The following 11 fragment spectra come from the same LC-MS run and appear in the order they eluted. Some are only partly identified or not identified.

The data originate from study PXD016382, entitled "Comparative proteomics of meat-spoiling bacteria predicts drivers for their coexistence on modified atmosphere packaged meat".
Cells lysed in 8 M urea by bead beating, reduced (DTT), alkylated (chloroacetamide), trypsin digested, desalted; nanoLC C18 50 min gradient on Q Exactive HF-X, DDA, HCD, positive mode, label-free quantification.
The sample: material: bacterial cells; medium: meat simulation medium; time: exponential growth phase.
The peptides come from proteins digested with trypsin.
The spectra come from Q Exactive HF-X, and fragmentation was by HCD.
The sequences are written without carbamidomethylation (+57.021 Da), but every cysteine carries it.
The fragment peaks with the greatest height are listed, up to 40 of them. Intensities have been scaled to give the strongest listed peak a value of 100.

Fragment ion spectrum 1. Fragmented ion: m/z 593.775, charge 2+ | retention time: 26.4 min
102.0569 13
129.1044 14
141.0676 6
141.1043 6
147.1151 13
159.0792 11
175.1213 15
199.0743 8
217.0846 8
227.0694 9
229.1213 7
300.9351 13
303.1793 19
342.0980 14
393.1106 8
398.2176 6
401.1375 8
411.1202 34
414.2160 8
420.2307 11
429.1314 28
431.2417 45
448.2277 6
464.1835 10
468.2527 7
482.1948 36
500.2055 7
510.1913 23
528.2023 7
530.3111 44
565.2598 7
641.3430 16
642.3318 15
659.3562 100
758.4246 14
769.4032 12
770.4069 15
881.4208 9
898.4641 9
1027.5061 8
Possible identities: {"EDD(-18.01)SVEVQQR": "outside chance, 30%", "ED(-18.01)DSVEVQQR": "outside chance, 25%", "EDDS(-18.01)VEVQQR": "outside chance, 20%", "E(-18.01)DDSVEVQQR": "outside chance, 15%"}
Marked peaks under the best match:
102.0569 13 a1
129.1044 14 unknown
141.0676 6 unknown
141.1043 6 unknown
147.1151 13 unknown
159.0792 11 unknown
175.1213 15 y1
199.0743 8 unknown
217.0846 8 a2
227.0694 9 b2-H2O
229.1213 7 internal VE
300.9351 13 unknown
303.1793 19 y2
342.0980 14 b3
393.1106 8 unknown
398.2176 6 unknown
401.1375 8 a4
411.1202 34 b4-H2O
414.2160 8 y3-NH3
420.2307 11 unknown
429.1314 28 b4
431.2417 45 y3
448.2277 6 unknown
464.1835 10 unknown
468.2527 7 unknown
482.1948 36 unknown
500.2055 7 a5
510.1913 23 b5-H2O
528.2023 7 b5
530.3111 44 y4
565.2598 7 unknown
641.3430 16 y5-H2O
642.3318 15 y5-NH3
659.3562 100 y5
758.4246 14 y6
769.4032 12 unknown
770.4069 15 unknown
881.4208 9 unknown
898.4641 9 unknown
1027.5061 8 unknown

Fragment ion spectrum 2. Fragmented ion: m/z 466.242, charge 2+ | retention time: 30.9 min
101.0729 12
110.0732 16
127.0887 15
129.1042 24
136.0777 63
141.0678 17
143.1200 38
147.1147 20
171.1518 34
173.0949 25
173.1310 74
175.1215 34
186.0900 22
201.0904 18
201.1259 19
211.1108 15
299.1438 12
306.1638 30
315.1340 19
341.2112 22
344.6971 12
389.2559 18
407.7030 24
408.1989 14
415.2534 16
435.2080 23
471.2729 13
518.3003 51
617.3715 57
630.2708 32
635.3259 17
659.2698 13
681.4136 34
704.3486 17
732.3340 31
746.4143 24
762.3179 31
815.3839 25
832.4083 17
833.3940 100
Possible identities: {"VQS(-18.01)SIEMR": "probable, 85%"}
Bond coverage: 6 of 7
Marked peaks:
101.0729 12 Imm-Q
110.0732 16 unknown
127.0887 15 unknown
129.1042 24 unknown
136.0777 63 unknown
141.0678 17 unknown
143.1200 38 unknown
147.1147 20 unknown
171.1518 34 unknown
173.0949 25 unknown
173.1310 74 unknown
175.1215 34 y1
186.0900 22 unknown
201.0904 18 unknown
201.1259 19 unknown
211.1108 15 b2-NH3
299.1438 12 unknown
306.1638 30 y2
315.1340 19 unknown
341.2112 22 unknown
344.6971 12 unknown
389.2559 18 unknown
407.7030 24 y7-H2O++
408.1989 14 y7-NH3++
415.2534 16 unknown
435.2080 23 y3
471.2729 13 unknown
518.3003 51 unknown
617.3715 57 unknown
630.2708 32 unknown
635.3259 17 y5
659.2698 13 unknown
681.4136 34 unknown
704.3486 17 y6
732.3340 31 unknown
746.4143 24 unknown
762.3179 31 unknown
815.3839 25 y7-NH3
832.4083 17 y7
833.3940 100 unknown

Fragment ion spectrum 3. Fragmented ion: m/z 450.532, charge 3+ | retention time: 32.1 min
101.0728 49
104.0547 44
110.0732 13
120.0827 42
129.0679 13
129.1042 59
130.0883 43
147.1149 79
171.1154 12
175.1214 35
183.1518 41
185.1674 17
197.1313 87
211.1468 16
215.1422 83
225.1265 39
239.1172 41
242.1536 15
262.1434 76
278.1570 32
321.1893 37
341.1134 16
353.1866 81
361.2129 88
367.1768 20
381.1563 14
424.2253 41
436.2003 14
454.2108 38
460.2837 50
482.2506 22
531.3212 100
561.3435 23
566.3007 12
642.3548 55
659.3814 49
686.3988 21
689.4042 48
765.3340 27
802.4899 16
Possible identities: {"THQSMDN(-17.03)AGFMK": "favoured, 70%"}
Marked peaks:
101.0728 49 Imm-Q
104.0547 44 Imm-M
110.0732 13 Imm-H
120.0827 42 Imm-F
129.0679 13 unknown
129.1042 59 y1-H2O
130.0883 43 y1-NH3
147.1149 79 y1
171.1154 12 unknown
175.1214 35 unknown
183.1518 41 unknown
185.1674 17 unknown
197.1313 87 unknown
211.1468 16 unknown
215.1422 83 unknown
225.1265 39 unknown
239.1172 41 b2
242.1536 15 unknown
262.1434 76 unknown
278.1570 32 y2
321.1893 37 unknown
341.1134 16 internal DN(-17.03)AG
353.1866 81 unknown
361.2129 88 unknown
367.1768 20 b3
381.1563 14 unknown
424.2253 41 unknown
436.2003 14 b4-H2O
454.2108 38 b4
460.2837 50 unknown
482.2506 22 y4
531.3212 100 unknown
561.3435 23 unknown
566.3007 12 unknown
642.3548 55 unknown
659.3814 49 unknown
686.3988 21 unknown
689.4042 48 unknown
765.3340 27 y7
802.4899 16 unknown

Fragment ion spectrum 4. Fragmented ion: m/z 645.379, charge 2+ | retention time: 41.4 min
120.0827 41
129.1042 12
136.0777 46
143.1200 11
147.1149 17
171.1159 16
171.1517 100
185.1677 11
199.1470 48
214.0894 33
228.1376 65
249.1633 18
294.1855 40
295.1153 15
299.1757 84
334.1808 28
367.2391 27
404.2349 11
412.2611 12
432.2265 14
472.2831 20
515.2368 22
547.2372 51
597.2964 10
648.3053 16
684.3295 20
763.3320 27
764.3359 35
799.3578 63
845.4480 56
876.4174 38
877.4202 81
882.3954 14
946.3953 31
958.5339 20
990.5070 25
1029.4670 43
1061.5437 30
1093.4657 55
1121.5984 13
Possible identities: {"IVGPGNVYVATAK picked at isotope +1": "uncertain, 40%"}
Marked peaks:
120.0827 41 unknown
129.1042 12 unknown
136.0777 46 Imm-Y
143.1200 11 unknown
147.1149 17 y1
171.1159 16 unknown
171.1517 100 unknown
185.1677 11 a2
199.1470 48 unknown
214.0894 33 unknown
228.1376 65 unknown
249.1633 18 unknown
294.1855 40 unknown
295.1153 15 unknown
299.1757 84 unknown
334.1808 28 unknown
367.2391 27 b4
404.2349 11 unknown
412.2611 12 unknown
432.2265 14 unknown
472.2831 20 y5-NH3
515.2368 22 unknown
547.2372 51 unknown
597.2964 10 unknown
648.3053 16 unknown
684.3295 20 unknown
763.3320 27 unknown
764.3359 35 unknown
799.3578 63 unknown
845.4480 56 unknown
876.4174 38 unknown
877.4202 81 unknown
882.3954 14 unknown
946.3953 31 unknown
958.5339 20 unknown
990.5070 25 unknown
1029.4670 43 unknown
1061.5437 30 unknown
1093.4657 55 unknown
1121.5984 13 unknown

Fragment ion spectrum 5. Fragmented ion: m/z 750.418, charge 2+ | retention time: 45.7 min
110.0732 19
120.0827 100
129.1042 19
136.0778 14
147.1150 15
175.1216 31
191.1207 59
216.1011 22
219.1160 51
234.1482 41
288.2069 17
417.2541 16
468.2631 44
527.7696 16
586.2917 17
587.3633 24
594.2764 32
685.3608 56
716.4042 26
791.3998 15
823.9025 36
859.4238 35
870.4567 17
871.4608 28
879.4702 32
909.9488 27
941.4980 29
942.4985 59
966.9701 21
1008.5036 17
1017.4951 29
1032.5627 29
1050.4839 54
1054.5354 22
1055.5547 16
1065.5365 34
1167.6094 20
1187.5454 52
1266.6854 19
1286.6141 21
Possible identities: {"VRPN(+0.98)GESLAELVSK": "probable, 85%"}
Bond coverage: 5 of 13
Marked peaks:
110.0732 19 unknown
120.0827 100 unknown
129.1042 19 y1-H2O
136.0778 14 unknown
147.1150 15 y1
175.1216 31 unknown
191.1207 59 unknown
216.1011 22 unknown
219.1160 51 unknown
234.1482 41 y2
288.2069 17 unknown
417.2541 16 unknown
468.2631 44 b4
527.7696 16 b10++
586.2917 17 unknown
587.3633 24 unknown
594.2764 32 unknown
685.3608 56 unknown
716.4042 26 unknown
791.3998 15 unknown
823.9025 36 unknown
859.4238 35 unknown
870.4567 17 unknown
871.4608 28 unknown
879.4702 32 unknown
909.9488 27 unknown
941.4980 29 unknown
942.4985 59 unknown
966.9701 21 unknown
1008.5036 17 unknown
1017.4951 29 unknown
1032.5627 29 y10
1050.4839 54 unknown
1054.5354 22 b10
1055.5547 16 unknown
1065.5365 34 unknown
1167.6094 20 b11
1187.5454 52 unknown
1266.6854 19 b12
1286.6141 21 unknown

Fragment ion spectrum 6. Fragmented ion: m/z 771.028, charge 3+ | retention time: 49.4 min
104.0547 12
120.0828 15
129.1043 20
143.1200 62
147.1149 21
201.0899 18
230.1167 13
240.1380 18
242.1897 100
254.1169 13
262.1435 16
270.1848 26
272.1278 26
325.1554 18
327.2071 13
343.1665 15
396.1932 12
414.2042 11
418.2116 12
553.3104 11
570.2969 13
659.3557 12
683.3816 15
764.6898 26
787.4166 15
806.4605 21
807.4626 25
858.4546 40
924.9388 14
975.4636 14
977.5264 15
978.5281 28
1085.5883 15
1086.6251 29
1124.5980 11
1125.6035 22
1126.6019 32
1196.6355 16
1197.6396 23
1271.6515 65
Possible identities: {"QTMTSNDFTDRDVFGYAVDK picked at isotope +1": "probable, 90%"}
Bond coverage: 5 of 19
Marked peaks:
104.0547 12 Imm-M
120.0828 15 Imm-F
129.1043 20 y1-H2O
143.1200 62 unknown
147.1149 21 y1
201.0899 18 unknown
230.1167 13 b2
240.1380 18 unknown
242.1897 100 unknown
254.1169 13 unknown
262.1435 16 y2
270.1848 26 unknown
272.1278 26 unknown
325.1554 18 unknown
327.2071 13 unknown
343.1665 15 unknown
396.1932 12 unknown
414.2042 11 unknown
418.2116 12 unknown
553.3104 11 unknown
570.2969 13 unknown
659.3557 12 unknown
683.3816 15 unknown
764.6898 26 parent-H2O+++
787.4166 15 unknown
806.4605 21 unknown
807.4626 25 unknown
858.4546 40 unknown
924.9388 14 y16++
975.4636 14 y17++
977.5264 15 unknown
978.5281 28 unknown
1085.5883 15 unknown
1086.6251 29 unknown
1124.5980 11 unknown
1125.6035 22 unknown
1126.6019 32 unknown
1196.6355 16 unknown
1197.6396 23 unknown
1271.6515 65 unknown

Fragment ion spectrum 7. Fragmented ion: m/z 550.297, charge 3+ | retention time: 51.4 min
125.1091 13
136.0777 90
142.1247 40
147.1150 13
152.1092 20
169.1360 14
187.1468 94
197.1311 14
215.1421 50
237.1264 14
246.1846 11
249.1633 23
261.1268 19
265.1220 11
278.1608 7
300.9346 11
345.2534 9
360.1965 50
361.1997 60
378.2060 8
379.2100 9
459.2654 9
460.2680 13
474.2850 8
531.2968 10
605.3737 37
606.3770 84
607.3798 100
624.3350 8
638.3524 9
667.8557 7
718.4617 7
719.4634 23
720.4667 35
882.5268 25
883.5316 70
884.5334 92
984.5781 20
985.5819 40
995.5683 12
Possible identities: {"EALSWDIGQFKPTR picked at isotope +1": "uncertain, 60%"}
Marked peaks:
125.1091 13 unknown
136.0777 90 unknown
142.1247 40 unknown
147.1150 13 unknown
152.1092 20 unknown
169.1360 14 unknown
187.1468 94 unknown
197.1311 14 unknown
215.1421 50 unknown
237.1264 14 unknown
246.1846 11 unknown
249.1633 23 unknown
261.1268 19 unknown
265.1220 11 unknown
278.1608 7 unknown
300.9346 11 unknown
345.2534 9 unknown
360.1965 50 unknown
361.1997 60 unknown
378.2060 8 unknown
379.2100 9 unknown
459.2654 9 unknown
460.2680 13 unknown
474.2850 8 unknown
531.2968 10 y9++
605.3737 37 unknown
606.3770 84 unknown
607.3798 100 unknown
624.3350 8 y10++
638.3524 9 unknown
667.8557 7 y11++
718.4617 7 unknown
719.4634 23 unknown
720.4667 35 unknown
882.5268 25 unknown
883.5316 70 unknown
884.5334 92 unknown
984.5781 20 unknown
985.5819 40 unknown
995.5683 12 unknown

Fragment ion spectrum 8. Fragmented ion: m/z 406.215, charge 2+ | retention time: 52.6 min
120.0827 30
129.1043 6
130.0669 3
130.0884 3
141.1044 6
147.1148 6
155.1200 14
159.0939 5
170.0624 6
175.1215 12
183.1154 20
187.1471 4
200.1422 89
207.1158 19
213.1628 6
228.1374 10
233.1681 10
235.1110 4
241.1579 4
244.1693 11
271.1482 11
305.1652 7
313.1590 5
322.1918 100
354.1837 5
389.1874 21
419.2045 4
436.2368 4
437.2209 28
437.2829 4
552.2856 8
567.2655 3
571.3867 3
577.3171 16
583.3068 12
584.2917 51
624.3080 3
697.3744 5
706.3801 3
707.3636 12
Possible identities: {"SFGPTFR": "probable, 90%"}
Bond coverage: 4 of 6
Marked peaks:
120.0827 30 Imm-F
129.1043 6 unknown
130.0669 3 unknown
130.0884 3 unknown
141.1044 6 unknown
147.1148 6 unknown
155.1200 14 unknown
159.0939 5 unknown
170.0624 6 unknown
175.1215 12 y1
183.1154 20 unknown
187.1471 4 unknown
200.1422 89 unknown
207.1158 19 a2
213.1628 6 unknown
228.1374 10 unknown
233.1681 10 unknown
235.1110 4 b2
241.1579 4 unknown
244.1693 11 unknown
271.1482 11 unknown
305.1652 7 y2-NH3
313.1590 5 unknown
322.1918 100 y2
354.1837 5 y6-NH3++
389.1874 21 b4
419.2045 4 unknown
436.2368 4 unknown
437.2209 28 unknown
437.2829 4 unknown
552.2856 8 unknown
567.2655 3 unknown
571.3867 3 unknown
577.3171 16 y5
583.3068 12 unknown
584.2917 51 unknown
624.3080 3 unknown
697.3744 5 unknown
706.3801 3 y6-H2O
707.3636 12 y6-NH3

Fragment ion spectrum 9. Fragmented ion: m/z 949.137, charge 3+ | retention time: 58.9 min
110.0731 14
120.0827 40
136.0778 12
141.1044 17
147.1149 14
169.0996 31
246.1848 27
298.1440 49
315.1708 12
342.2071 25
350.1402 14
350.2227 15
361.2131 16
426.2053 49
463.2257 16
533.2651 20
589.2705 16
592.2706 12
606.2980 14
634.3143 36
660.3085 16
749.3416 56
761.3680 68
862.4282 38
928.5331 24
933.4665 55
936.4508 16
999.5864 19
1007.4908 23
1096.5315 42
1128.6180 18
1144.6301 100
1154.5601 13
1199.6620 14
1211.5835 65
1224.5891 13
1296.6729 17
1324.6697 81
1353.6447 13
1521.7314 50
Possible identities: {"VLHPMGWDAFGLPAEQYAIDTGN(+0.98)DVK": "secure, 98%"}
Bond coverage: 17 of 25
Marked peaks:
110.0731 14 Imm-H
120.0827 40 Imm-F
136.0778 12 Imm-Y
141.1044 17 internal PA-CO
147.1149 14 y1
169.0996 31 internal PA
246.1848 27 y2
298.1440 49 internal PAE
315.1708 12 unknown
342.2071 25 unknown
350.1402 14 unknown
350.2227 15 b3
361.2131 16 y3
426.2053 49 internal PAEQ
463.2257 16 internal YAID
533.2651 20 y5
589.2705 16 internal PAEQY
592.2706 12 unknown
606.2980 14 b11++
634.3143 36 y6
660.3085 16 internal PAEQYA
749.3416 56 y7
761.3680 68 y14++
862.4282 38 y8
928.5331 24 unknown
933.4665 55 y9
936.4508 16 b8
999.5864 19 unknown
1007.4908 23 b9
1096.5315 42 y10
1128.6180 18 unknown
1144.6301 100 unknown
1154.5601 13 b10
1199.6620 14 unknown
1211.5835 65 b11
1224.5891 13 y11
1296.6729 17 a12
1324.6697 81 b12
1353.6447 13 y12
1521.7314 50 y14

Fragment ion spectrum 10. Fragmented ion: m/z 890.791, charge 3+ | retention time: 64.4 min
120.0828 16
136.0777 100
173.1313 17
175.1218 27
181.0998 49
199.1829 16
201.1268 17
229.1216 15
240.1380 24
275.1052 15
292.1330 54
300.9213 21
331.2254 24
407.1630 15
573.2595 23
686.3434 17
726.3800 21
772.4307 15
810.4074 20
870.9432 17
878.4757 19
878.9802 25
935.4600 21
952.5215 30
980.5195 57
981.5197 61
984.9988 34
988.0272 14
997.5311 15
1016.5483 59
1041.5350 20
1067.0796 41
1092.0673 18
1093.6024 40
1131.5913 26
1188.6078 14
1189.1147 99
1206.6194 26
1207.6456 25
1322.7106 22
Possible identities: {"GSLNDTLVEMQQDLQSAISYSGGKK picked at isotope +1": "probable, 90%"}
Bond coverage: 8 of 24
Marked peaks:
120.0828 16 unknown
136.0777 100 Imm-Y
173.1313 17 unknown
175.1218 27 unknown
181.0998 49 unknown
199.1829 16 unknown
201.1268 17 unknown
229.1216 15 unknown
240.1380 24 b3-H2O
275.1052 15 unknown
292.1330 54 unknown
300.9213 21 unknown
331.2254 24 unknown
407.1630 15 unknown
573.2595 23 unknown
686.3434 17 unknown
726.3800 21 y7
772.4307 15 unknown
810.4074 20 unknown
870.9432 17 y16++
878.4757 19 unknown
878.9802 25 unknown
935.4600 21 y17++
952.5215 30 unknown
980.5195 57 y10-NH3
981.5197 61 y10-NH3 iso1
984.9988 34 y18++
988.0272 14 unknown
997.5311 15 y10
1016.5483 59 unknown
1041.5350 20 y19++
1067.0796 41 unknown
1092.0673 18 y20++
1093.6024 40 unknown
1131.5913 26 unknown
1188.6078 14 unknown
1189.1147 99 unknown
1206.6194 26 y22++
1207.6456 25 unknown
1322.7106 22 unknown

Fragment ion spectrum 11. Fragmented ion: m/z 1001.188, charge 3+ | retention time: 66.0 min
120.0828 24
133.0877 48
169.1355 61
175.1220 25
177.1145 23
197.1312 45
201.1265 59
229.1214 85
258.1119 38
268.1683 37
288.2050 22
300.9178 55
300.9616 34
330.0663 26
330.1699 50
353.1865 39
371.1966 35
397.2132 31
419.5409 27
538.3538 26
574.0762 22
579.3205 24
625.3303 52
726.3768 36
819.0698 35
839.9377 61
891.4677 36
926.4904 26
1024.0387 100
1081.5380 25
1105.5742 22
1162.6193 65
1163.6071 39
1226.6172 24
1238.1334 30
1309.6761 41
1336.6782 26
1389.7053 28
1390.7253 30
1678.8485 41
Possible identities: {"DLTPVAELDPASLPLNQNWSWDHILR picked at isotope +1": "probable, 90%"}
Bond coverage: 12 of 25
Marked peaks:
120.0828 24 unknown
133.0877 48 unknown
169.1355 61 internal PV-CO
175.1220 25 y1
177.1145 23 unknown
197.1312 45 internal PV
201.1265 59 a2
229.1214 85 b2
258.1119 38 unknown
268.1683 37 internal PVA
288.2050 22 y2
300.9178 55 unknown
300.9616 34 unknown
330.0663 26 unknown
330.1699 50 b3
353.1865 39 unknown
371.1966 35 unknown
397.2132 31 internal PVAE
419.5409 27 unknown
538.3538 26 y4
574.0762 22 unknown
579.3205 24 b6-H2O
625.3303 52 unknown
726.3768 36 b7
819.0698 35 unknown
839.9377 61 y13++
891.4677 36 unknown
926.4904 26 y7
1024.0387 100 y17++
1081.5380 25 y18++
1105.5742 22 unknown
1162.6193 65 unknown
1163.6071 39 unknown
1226.6172 24 y9
1238.1334 30 y21++
1309.6761 41 unknown
1336.6782 26 y10-H2O
1389.7053 28 unknown
1390.7253 30 unknown
1678.8485 41 y13